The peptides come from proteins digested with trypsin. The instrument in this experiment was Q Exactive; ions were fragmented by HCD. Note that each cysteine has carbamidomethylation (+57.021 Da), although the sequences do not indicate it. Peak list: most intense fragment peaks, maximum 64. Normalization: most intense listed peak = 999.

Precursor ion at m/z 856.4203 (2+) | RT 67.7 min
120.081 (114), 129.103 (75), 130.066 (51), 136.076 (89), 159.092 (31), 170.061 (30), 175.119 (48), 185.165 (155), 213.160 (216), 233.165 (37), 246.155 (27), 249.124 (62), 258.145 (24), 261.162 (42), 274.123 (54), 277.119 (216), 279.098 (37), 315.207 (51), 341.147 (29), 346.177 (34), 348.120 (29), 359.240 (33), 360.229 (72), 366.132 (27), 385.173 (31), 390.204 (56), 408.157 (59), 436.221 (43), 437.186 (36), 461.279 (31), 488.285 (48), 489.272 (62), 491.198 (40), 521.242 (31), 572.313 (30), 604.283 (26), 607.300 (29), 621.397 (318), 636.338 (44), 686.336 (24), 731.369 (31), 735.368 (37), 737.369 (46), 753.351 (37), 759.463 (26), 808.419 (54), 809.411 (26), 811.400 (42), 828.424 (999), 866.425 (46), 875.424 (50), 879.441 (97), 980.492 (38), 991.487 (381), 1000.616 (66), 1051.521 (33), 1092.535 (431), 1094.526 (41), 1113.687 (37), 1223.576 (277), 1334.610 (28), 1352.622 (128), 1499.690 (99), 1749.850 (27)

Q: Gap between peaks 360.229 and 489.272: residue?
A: The difference is 129.043, which corresponds to glutamate (E), residue mass 129.043.

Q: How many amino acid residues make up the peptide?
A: 14 amino acid residues.

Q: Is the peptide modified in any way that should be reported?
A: Negative.

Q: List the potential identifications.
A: VLFEMTYPNEEIAR
Conf.: very strong, 99%

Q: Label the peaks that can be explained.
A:
ion	m/z
y1	175.119
y2	246.155
y3	359.240
y4	488.285
y6	731.369
y7	828.424
y8	991.487
y9	1092.535
y10	1223.576
y11	1352.622
y12	1499.690
b2	213.160
b3	360.229
b4	489.272
y7-NH3	811.400
y11-H2O	1334.610
a2	185.165
a4	461.279
internal LF-CO	233.165
internal FE-CO	249.124
internal LF	261.162
internal FE	277.119
internal PNE	341.147
internal LFE	390.204
internal FEM	408.157
internal LFEM	521.242
Imm-F	120.081
Imm-Y	136.076

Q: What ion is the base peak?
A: m/z 828.424 is identified as y7, representing the last 7 residues (PNEEIAR), charge 1+.

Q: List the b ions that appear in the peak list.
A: b2, b3 and b4.

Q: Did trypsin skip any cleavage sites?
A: The peptide contains none.